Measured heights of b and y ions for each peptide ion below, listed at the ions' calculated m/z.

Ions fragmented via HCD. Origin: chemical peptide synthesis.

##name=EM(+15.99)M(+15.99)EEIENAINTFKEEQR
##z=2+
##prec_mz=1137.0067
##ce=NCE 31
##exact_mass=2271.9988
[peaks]
175.12; 27 "y1"
277.09; 51 "b2"
303.18; 52 "y2"
424.12; 12 "b3"
432.22; 34 "y3"
553.16; 16 "b4"
561.26; 51 "y4"
675.34; 5 "y11^2"
682.21; 18 "b5"
689.36; 44 "y5"
739.87; 4 "y12^2"
795.29; 12 "b6"
796.41; 6 "y13^2"
836.43; 35 "y6"
860.93; 6 "y14^2"
924.33; 4 "b7"
925.45; 8 "y15^2"
937.47; 39 "y7"
998.97; 8 "y16^2"
1051.52; 100 "y8"
1072.49; 4 "y17^2"
1109.41; 6 "b9"
1164.60; 55 "y9"
1235.64; 40 "y10"
1349.68; 68 "y11"
1478.72; 73 "y12"
1591.81; 32 "y13"
1720.85; 12 "y14"
1849.89; 5 "y15"

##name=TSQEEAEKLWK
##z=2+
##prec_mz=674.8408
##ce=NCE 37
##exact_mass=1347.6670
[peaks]
147.11; 83 "y1"
189.09; 38 "b2"
317.15; 9 "b3"
333.19; 100 "y2"
387.73; 4 "y6^2"
446.19; 15 "b4"
446.28; 50 "y3"
452.25; 5 "y7^2"
516.77; 2 "y8^2"
574.37; 53 "y4"
575.23; 5 "b5"
580.80; 4 "y9^2"
624.32; 9 "y10^2"
646.27; 6 "b6"
703.41; 26 "y5"
774.45; 51 "y6"
775.31; 3 "b7"
903.49; 44 "y7"
1016.49; 12 "b9"
1032.54; 58 "y8"
1160.59; 6 "y9"
1247.63; 3 "y10"

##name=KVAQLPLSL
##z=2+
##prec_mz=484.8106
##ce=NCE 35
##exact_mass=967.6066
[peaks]
132.10; 56 "y1"
214.14; 1 "b4^2"
219.13; 100 "y2"
228.17; 4 "b2"
270.68; 4 "b5^2"
299.21; 3 "b3"
319.21; 10 "b6^2"
332.22; 3 "y3"
419.26; 3 "b8^2"
427.27; 15 "b4"
429.27; 22 "y4"
540.35; 94 "b5"
542.35; 6 "y5"
637.40; 13 "b6"
750.49; 39 "b7"
837.52; 12 "b8"

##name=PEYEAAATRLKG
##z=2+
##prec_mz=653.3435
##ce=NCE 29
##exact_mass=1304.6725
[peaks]
204.13; 8 "y2"
227.10; 100 "b2"
390.17; 34 "b3"
473.32; 5 "y4"
495.24; 9 "b9^2"
519.21; 24 "b4"
540.30; 23 "y10^2"
574.37; 16 "y5"
590.25; 16 "b5"
604.82; 18 "y11^2"
615.83; 36 "b11^2"
645.40; 38 "y6"
661.28; 11 "b6"
716.44; 52 "y7"
787.48; 57 "y8"
916.52; 46 "y9"
989.47; 7 "b9"
1079.58; 85 "y10"
1102.55; 9 "b10"
1208.63; 16 "y11"

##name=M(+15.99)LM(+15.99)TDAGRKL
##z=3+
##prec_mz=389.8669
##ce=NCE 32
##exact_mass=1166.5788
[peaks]
132.10; 11 "y1"
237.16; 7 "y4^2"
260.20; 6 "y2"
261.13; 11 "b2"
272.68; 100 "y5^2"
330.20; 11 "y6^2"
380.72; 12 "y7^2"
408.16; 5 "b3"
416.30; 5 "y3"
454.24; 16 "y8^2"
473.32; 73 "y4"
544.36; 93 "y5"
659.38; 53 "y6"
760.43; 44 "y7"

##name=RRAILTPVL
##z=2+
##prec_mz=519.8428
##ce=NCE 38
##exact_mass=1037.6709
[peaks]
132.10; 21 "y1"
231.17; 24 "y2"
249.17; 16 "b4^2"
305.71; 32 "b5^2"
313.21; 8 "b2"
328.22; 71 "y3"
356.23; 79 "b6^2"
384.25; 8 "b3"
404.76; 100 "b7^2"
429.27; 11 "y4"
441.79; 13 "y8^2"
454.30; 89 "b8^2"
497.33; 16 "b4"
610.41; 21 "b5"
711.46; 8 "b6"
808.52; 8 "b7"
907.58; 5 "b8"

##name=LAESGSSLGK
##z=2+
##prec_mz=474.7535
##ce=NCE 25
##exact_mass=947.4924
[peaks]
147.11; 2 "y1"
185.13; 66 "b2"
204.13; 7 "y2"
314.17; 12 "b3"
317.22; 3 "y3"
382.69; 5 "y8^2"
401.20; 3 "b4"
404.25; 4 "y4"
418.21; 4 "y9^2"
491.28; 3 "y5"
548.30; 15 "y6"
635.34; 40 "y7"
764.38; 100 "y8"
835.42; 41 "y9"

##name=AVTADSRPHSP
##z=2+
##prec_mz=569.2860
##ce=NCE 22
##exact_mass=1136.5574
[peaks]
116.07; 5 "y1"
171.11; 17 "b2"
203.10; 15 "y2"
272.16; 9 "b3"
340.68; 3 "y6^2"
343.20; 2 "b4"
433.71; 5 "y8^2"
437.21; 7 "y4"
458.22; 8 "b5"
468.24; 18 "b9^2"
484.23; 79 "y9^2"
511.75; 100 "b10^2"
533.77; 7 "y10^2"
593.32; 2 "y5"
680.35; 13 "y6"
701.36; 9 "b7"
795.37; 14 "y7"
866.41; 13 "y8"
935.47; 15 "b9"
967.46; 32 "y9"
1022.50; 5 "b10"

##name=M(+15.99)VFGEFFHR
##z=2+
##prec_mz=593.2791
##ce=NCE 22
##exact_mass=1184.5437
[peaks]
175.12; 12 "y1"
247.11; 45 "b2"
312.18; 8 "y2"
394.18; 25 "b3"
459.25; 8 "y3"
470.23; 18 "y7^2"
519.76; 4 "y8^2"
580.24; 6 "b5"
606.31; 14 "y4"
727.31; 2 "b6"
735.36; 4 "y5"
792.38; 42 "y6"
874.38; 2 "b7"
939.45; 100 "y7"
1011.44; 6 "b8"
1038.52; 2 "y8"